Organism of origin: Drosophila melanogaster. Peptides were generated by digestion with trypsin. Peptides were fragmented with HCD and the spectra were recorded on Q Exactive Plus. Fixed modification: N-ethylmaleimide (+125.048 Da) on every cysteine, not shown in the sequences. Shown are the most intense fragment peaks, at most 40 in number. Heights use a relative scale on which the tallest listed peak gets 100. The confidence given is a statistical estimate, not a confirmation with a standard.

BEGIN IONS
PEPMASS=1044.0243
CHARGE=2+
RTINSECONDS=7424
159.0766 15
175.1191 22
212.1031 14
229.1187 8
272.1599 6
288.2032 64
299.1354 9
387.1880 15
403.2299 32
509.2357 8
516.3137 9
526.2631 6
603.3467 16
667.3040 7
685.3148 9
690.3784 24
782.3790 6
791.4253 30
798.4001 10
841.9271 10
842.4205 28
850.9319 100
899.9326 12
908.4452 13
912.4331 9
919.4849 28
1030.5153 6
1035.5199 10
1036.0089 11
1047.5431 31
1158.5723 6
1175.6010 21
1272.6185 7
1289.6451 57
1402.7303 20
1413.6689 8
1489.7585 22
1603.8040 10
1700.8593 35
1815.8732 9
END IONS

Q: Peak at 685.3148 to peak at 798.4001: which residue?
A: Spacing 113.0853 -> leucine or isoleucine (L/I), residue mass 113.0841.

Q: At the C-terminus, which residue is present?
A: R (arginine).

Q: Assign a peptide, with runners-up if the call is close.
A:
1. SAIDPNSLNQQQTSSIDLR [0.99]

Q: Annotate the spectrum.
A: 159.0766 is b2, 175.1191 is y1, 212.1031 is internal-PN, 229.1187 is internal-ID, 272.1599 is b3, 288.2032 is y2, 299.1354 is internal-PNS, 387.1880 is b4, 403.2299 is y3, 516.3137 is y4, 526.2631 is internal-PNSLN, 603.3467 is y5, 667.3040 is b7-H2O, 685.3148 is b7, 690.3784 is y6, 791.4253 is y7, 798.4001 is b8, 841.9271 is y15-H2O++, 842.4205 is y15-NH3++, 850.9319 is y15++, 899.9326 is y16-NH3++, 908.4452 is y16++, 919.4849 is y8, 1030.5153 is y9-NH3, 1047.5431 is y9, 1158.5723 is y10-NH3, 1175.6010 is y10, 1272.6185 is y11-NH3, 1289.6451 is y11, 1402.7303 is y12, 1489.7585 is y13, 1603.8040 is y14, 1700.8593 is y15, 1815.8732 is y16

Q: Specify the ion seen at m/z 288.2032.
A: At m/z 288.2032: y2, corresponding to the last 2 residues (LR), charge 1+.

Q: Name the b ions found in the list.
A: b2, b3, b4, b7 and b8.

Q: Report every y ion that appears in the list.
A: y1, y2, y3, y4, y5, y6, y7, y8, y9, y10, y11, y12, y13, y14, y15 and y16.